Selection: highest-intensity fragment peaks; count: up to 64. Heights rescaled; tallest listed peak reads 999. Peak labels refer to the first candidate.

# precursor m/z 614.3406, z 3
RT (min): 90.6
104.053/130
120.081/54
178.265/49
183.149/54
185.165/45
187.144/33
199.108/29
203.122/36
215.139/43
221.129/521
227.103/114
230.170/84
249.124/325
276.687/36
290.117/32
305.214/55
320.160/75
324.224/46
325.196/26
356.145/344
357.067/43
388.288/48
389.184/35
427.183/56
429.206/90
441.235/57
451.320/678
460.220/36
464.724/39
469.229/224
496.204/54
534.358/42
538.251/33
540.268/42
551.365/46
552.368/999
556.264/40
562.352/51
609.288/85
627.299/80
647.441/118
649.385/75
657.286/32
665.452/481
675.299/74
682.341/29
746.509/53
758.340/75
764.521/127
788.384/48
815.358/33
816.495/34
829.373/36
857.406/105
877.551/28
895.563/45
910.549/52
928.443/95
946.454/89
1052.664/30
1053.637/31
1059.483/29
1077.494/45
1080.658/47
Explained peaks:
ion	m/z
y1 +K[+304.2071]	451.320
y2 +T	552.368
y2^2+	276.687
y3 +L	665.452
y4 +V	764.521
y5 +M	895.563
y7 +SA	1053.637
b2 +TF	249.124
b3 +A	320.160
b6 +PEE	675.299
b7 +I	788.384
b9 +SA	946.454
b10 +M	1077.494
y2-18	534.358
y3-18	647.441
y3-18^2+	324.224
y4-18	746.509
y5-18	877.551
b6-18	657.286
b8-18	857.406
b9-18	928.443
b10-18	1059.483
a2	221.129
int(LT-28)	187.144
int(PE-28)	199.108
int(LT)	215.139
int(PE)	227.103
int(SAM)	290.117
int(PEE)	356.145
int(SAMV)	389.184
int(APEE)	427.183
int(PEEI)	469.229
int(PEEIS)	556.264
int(PEEISA)	627.299
immonium M	104.053
immonium F	120.081
tag ion	305.214
Call: TFAPEEISAMVLTK[+304.2071]
Confidence in the match: firm
Alternative assignments: none
Modifications: a TMTpro tag on K14; Chemical formula: C77[13C]7H138N16[15N]2O25S; Precursor error: +1.2 ppm; Explained intensity: 80%; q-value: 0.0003; Protein match: Endoplasmic reticulum chaperone BiP (Hspa5, P20029); Measured neutral mass: 1840.000 Da

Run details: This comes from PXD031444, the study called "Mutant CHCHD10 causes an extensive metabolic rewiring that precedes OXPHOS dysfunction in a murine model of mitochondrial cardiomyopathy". The sample under study is from Mus musculus. Experimental condition: material: heart. Enzyme: trypsin. Precursors were fragmented using HCD; instrument: Orbitrap Fusion Lumos.